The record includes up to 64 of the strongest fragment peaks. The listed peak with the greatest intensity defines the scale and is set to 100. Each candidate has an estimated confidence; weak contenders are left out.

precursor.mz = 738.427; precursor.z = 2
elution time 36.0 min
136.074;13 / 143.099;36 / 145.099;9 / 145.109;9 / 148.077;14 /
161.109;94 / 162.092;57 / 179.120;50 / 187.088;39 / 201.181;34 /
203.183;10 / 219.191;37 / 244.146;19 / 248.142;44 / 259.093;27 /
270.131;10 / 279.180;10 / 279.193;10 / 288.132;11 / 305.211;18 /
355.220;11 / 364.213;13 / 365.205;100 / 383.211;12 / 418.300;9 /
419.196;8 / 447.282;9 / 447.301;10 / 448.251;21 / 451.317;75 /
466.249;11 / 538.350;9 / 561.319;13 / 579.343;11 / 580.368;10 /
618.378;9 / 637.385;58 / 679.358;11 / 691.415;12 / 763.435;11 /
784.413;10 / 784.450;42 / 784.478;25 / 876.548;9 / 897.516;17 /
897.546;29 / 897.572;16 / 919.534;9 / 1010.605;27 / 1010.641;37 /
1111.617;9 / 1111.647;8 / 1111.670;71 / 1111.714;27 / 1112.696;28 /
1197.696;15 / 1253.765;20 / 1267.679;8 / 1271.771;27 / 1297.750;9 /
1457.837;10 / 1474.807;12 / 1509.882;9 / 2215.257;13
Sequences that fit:
1) HRATLLEFGK[iTRAQ8plex] [95%]
Formula: C60[13C]7H110N19[15N]O17
Intensity explained: 27%
Cleavages seen: 5 of 9
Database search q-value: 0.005
Organism: Arachis hypogaea
Residues whose order the peaks leave open: H1-A3, E7-G9
Peak annotations: y1 at 451.317 | y4 at 784.450 | y5 at 897.546 | y6 at 1010.605 | y7 at 1111.670 | b3 at 365.205 | b4 at 466.249 | b5 at 579.343 | b5-H2O at 561.319 | whole tag at 305.211

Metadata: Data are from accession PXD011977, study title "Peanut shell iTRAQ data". Taxon: Arachis hypogaea. Sample details: run type: fraction series; material: shell; extract: high-pH reversed-phase peptide fraction; itraq channels: mixed treatment conditions. Proteins were subjected to digestion with trypsin. The measurements were made on TripleTOF 5600.